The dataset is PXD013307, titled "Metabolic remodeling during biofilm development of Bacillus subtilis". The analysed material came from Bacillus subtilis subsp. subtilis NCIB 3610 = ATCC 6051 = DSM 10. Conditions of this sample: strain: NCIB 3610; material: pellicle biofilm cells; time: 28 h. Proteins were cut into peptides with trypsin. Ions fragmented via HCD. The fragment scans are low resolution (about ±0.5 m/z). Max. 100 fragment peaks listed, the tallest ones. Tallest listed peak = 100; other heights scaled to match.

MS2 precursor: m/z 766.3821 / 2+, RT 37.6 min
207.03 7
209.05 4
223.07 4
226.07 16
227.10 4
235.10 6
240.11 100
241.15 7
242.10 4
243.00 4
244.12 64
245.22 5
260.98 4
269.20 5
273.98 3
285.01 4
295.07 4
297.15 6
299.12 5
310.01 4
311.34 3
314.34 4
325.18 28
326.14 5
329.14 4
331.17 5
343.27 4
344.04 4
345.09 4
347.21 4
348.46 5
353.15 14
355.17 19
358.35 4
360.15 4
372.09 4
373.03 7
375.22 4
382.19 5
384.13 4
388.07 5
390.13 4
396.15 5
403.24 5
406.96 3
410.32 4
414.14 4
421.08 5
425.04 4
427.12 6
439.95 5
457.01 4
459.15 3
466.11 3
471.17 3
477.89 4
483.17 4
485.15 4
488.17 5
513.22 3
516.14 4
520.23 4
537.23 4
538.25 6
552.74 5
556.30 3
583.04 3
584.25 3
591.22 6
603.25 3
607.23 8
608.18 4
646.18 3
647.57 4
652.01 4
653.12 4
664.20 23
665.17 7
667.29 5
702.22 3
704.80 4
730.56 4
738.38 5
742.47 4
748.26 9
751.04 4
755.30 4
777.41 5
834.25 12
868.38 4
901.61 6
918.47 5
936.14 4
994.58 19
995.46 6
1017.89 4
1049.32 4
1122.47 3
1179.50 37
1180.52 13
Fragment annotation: 244.12 y2 +PK, 607.23 y5 +SFE, 664.20 y6 +G, 777.41 y7 +I, 834.25 y8 +G, 1122.47 y10 +QC[Carbamidomethyl], 1179.50 y11 +G, 240.11 b3 +PAA, 353.15 b4 +I, 538.25 b6 +GQ, 755.30 b8 +C[Carbamidomethyl]G, 868.38 b9 +I, 226.07 y2-H2O, 355.17 y3-H2O, 325.18 a4, 382.19 a5, 994.58 y9 or b11-H2O, 608.18 y5 13C, 665.17 y6 13C, 1180.52 y11 13C
Peptide call: PAAIGQC[Carbamidomethyl]GIGSFEPK 0.99
Modified residues: carbamidomethylation on C7 | Elemental formula: C67H106N18O21S | Theoretical neutral mass: 1530.7501 Da | Precursor mass error: -0.3 ppm | Share of listed intensity explained: 53% | Backbone bonds with an ion: 9 of 14 | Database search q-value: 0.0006 | Source protein: Polyketide synthase PksR (pksR, O31784) | Residues the ladder does not order: P1-A3, S11-E13, P14-K15